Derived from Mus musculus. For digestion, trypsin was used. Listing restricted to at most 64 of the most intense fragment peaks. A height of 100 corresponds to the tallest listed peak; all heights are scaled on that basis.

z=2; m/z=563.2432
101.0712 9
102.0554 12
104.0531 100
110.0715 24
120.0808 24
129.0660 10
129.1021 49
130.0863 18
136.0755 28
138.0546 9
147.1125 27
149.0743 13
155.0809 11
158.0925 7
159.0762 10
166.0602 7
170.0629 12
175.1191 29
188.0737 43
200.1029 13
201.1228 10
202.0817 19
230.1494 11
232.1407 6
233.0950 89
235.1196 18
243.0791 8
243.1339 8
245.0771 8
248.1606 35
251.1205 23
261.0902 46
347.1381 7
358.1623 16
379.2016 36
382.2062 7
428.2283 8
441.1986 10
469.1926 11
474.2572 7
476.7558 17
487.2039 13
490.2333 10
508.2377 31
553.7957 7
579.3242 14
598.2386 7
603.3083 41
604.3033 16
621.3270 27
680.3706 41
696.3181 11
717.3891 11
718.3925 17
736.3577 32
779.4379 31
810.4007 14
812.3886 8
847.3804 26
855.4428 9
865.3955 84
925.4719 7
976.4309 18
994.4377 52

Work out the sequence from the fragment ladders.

Neutral precursor mass: 1124.472 Da, from m/z 563.2432 at charge 2+.

y ladder (C-terminus first), start = water + proton (19.018):
y1 147.1125: +128.0947 = K
y2 248.1606: +101.0481 = T
y3 379.2016: +131.0410 = M
y4 508.2377: +129.0361 = E
y5 621.3270: +113.0893 = L/I
y6 736.3577: +115.0307 = D
y7 865.3955: +129.0378 = E
y8 994.4377: +129.0422 = maybe E
The gap from the last y ion to the whole peptide (MH+) is 131.04, which corresponds to M

The steps fix M{129.0422}EDLEMTK, where a mass stands for residues that they leave open. L stands for leucine or isoleucine, which have the same mass.

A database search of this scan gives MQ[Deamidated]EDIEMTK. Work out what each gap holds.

129.0422 Da is Q[Deamidated], whose residues add up to 129.043.
Calculated mass 1124.473 Da; observed 1124.472 Da.

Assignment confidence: firm, 99%
Peaks accounted for: Imm-M (104.0531), a2 (233.0950), y7 (865.3955), y8 (994.4377), y1-H2O (129.1021), b2 (261.0902), y3 (379.2016), y2 (248.1606), y6 (736.3577), y4 (508.2377), y5 (621.3270), y1 (147.1125), y7-H2O (847.3804), y1-NH3 (130.0863), y8-H2O (976.4309), int(EDI) (358.1623), y5-NH3 (604.3033), int(Q[Deamidated]EDI) (487.2039), Imm-E (102.0554), y2-H2O (230.1494), y4-H2O (490.2333), int(ED) (245.0771), int(IE) (243.1339), b2-H2O (243.0791)